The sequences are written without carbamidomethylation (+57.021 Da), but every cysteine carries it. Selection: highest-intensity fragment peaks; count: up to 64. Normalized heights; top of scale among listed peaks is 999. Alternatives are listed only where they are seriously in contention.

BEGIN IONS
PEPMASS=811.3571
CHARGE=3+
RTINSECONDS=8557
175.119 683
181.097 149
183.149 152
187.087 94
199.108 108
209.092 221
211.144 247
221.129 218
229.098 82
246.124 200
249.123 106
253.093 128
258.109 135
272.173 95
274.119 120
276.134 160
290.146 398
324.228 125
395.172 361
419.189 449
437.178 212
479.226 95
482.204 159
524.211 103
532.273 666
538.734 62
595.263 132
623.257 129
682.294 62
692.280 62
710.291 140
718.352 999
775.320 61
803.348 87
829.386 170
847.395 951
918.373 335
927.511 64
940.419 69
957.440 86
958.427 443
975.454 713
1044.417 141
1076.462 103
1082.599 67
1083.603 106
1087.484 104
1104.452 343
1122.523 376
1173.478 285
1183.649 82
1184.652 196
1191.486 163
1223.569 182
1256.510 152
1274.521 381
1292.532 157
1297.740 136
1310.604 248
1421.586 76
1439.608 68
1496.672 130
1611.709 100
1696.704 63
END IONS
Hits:
1. EPWSPSHDWSTFQEWLEDR [0.99]
PTMs: none
Formula: C111H146N28O35
Theoretical neutral mass: 2431.0505 Da
Precursor neutral mass: 2431.049 Da
Residues the ladder does not order: E1-H7
Fragment matches:
- y5, 718.35
- y6, 847.40
- y7, 975.45
- y1, 175.12
- y4, 532.27
- y3, 419.19
- y7-17, 958.43
- y2, 290.15
- y8, 1122.52
- b3-18, 395.17
- b9-18, 1104.45
- b8-18, 918.37
- y10, 1310.60
- b2-18, 209.09
- TF-28 internal, 221.13
- PSHD internal, 437.18
- WS-28 internal, 246.12
- y9, 1223.57
- y6-18, 829.39
- b10-18, 1191.49
- FQ internal, 276.13
- b4-18, 482.20
- b11-18, 1292.53
- PSHDWS internal, 710.29
- QE internal, 258.11
- y11, 1496.67
- PSHDW internal, 623.26
- HD internal, 253.09
- WS internal, 274.12
- a2, 199.11
- TF internal, 249.12
- y12, 1611.71
- y7-18^2+, 479.23
- b7-18, 803.35
- y7-18, 957.44
- b12-18, 1439.61
- b14-18, 1696.70

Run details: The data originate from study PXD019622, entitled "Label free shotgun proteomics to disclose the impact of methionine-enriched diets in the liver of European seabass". Origin (species): Dicentrarchus labrax. The sample: material: liver; time: 85 days of feeding. Digestion enzyme: trypsin. Measurements were performed with Q Exactive as the instrument.